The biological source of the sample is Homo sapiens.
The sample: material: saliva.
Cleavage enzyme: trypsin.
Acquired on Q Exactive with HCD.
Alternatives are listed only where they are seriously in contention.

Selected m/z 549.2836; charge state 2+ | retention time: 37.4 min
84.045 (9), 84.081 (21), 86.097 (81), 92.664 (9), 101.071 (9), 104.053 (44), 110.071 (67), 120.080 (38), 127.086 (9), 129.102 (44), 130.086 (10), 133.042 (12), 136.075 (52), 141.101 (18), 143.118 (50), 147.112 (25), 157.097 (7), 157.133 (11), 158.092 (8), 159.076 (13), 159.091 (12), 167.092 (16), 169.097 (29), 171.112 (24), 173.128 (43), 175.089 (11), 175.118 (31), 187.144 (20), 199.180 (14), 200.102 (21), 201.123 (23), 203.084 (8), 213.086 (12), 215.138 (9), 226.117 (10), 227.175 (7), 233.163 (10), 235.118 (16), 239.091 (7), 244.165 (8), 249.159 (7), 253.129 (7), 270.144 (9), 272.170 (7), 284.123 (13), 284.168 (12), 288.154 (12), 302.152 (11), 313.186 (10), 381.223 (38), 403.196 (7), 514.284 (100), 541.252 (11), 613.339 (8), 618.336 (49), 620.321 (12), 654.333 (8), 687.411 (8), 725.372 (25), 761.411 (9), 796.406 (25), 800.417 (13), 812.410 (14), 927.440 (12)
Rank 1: GLMAALC(cam)PHK
Reliability: 99%
Molecular formula: C47H80N14O12S2 | Calculated mass: 1096.5522 Da | Precursor mass error: +0.4 ppm | Cleavages seen: 8 of 9 | Protein match: Monocyte differentiation antigen CD14 (CD14, P08571) | Taxon: Homo sapiens | Stretches of unproven order: G1-L2
Fragment ions: 86.097 = immonium L/I; 110.071 = immonium H; 143.118 = a2; 129.102 = y1-H2O; 104.053 = immonium M; 381.223 = y3; 147.112 = y1; 725.372 = y6; 796.406 = y7; 171.112 = b2; 84.081 = immonium K-NH3; 284.168 = y2; 927.440 = y8; 133.042 = immonium C(cam); 541.252 = y4; 302.152 = b3; 130.086 = y1-NH3; 654.333 = y5